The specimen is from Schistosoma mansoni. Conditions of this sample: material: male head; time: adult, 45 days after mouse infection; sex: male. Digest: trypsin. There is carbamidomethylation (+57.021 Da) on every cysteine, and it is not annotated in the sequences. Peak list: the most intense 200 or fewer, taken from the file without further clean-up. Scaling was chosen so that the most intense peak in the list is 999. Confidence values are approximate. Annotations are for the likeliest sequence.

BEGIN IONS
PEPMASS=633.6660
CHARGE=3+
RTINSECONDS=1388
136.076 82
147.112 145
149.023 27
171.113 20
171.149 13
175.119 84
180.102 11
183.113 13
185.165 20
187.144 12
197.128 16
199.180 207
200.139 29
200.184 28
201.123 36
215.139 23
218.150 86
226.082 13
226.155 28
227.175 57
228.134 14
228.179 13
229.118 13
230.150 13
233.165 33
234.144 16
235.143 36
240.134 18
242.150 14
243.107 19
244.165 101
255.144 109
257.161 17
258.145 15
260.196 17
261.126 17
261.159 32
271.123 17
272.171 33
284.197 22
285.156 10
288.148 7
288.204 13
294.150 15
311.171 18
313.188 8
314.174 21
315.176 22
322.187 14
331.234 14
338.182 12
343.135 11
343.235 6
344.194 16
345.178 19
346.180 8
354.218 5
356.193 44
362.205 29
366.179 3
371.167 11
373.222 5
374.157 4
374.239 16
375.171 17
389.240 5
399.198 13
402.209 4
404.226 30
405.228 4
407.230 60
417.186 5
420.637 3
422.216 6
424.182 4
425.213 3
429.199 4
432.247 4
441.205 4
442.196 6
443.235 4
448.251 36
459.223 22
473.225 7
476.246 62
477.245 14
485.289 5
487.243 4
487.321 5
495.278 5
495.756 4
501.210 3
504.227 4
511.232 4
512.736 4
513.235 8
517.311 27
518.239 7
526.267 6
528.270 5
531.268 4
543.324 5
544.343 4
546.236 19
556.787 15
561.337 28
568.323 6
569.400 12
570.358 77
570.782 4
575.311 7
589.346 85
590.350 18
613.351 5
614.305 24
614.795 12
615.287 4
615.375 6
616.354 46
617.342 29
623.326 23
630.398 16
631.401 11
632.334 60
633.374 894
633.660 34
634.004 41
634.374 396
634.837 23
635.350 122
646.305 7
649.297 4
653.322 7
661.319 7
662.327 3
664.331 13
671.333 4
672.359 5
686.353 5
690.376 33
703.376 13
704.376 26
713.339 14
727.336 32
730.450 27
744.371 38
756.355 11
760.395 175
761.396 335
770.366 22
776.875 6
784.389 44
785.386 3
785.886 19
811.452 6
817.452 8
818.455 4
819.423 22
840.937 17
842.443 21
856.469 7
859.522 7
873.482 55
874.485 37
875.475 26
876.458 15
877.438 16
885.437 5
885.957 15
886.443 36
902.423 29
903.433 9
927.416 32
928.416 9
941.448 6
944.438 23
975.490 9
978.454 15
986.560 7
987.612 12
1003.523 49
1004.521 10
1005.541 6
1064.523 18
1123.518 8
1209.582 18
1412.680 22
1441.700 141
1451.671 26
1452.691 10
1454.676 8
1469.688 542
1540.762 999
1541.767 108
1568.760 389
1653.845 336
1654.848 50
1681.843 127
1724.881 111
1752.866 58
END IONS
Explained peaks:
147.11  y1
200.14  y2-H2O
201.12  y2-NH3
218.15  y2
243.11  int. QGG
244.17  y5^2+
271.12  b2-NH3
284.20  int. VIA
288.15  b2
331.23  y3
417.19  b3
487.32  y5
512.74  b8-NH3^2+
518.24  a4
544.34  y6
546.24  b4
570.78  b9^2+
613.35  y12^2+
614.31  b10^2+
875.48  y16-H2O^2+
927.42  b7-NH3
928.42  b7-NH3 isotope
944.44  b7
1123.52  b9-NH3
1209.58  b10-H2O
1412.68  b12
1441.70  a13
1451.67  b13-H2O
1469.69  b13
1540.76  a14
1541.77  a14 isotope
1568.76  b14
1653.85  a15
1654.85  a15 isotope
1681.84  b15
1724.88  a16
1752.87  b16
Proposed sequence: MREEQNRPVSQGGVIAK, 0.99
Chemical formula: C78H135N27O26S
Monoisotopic mass: 1897.9792 Da
Error: -1.6 ppm
Bonds covered: 13 of 16
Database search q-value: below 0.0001
Protein: Secretory carrier-associated membrane protein (G4VH48)
Location: 96-112
Measured neutral mass: 1897.976 Da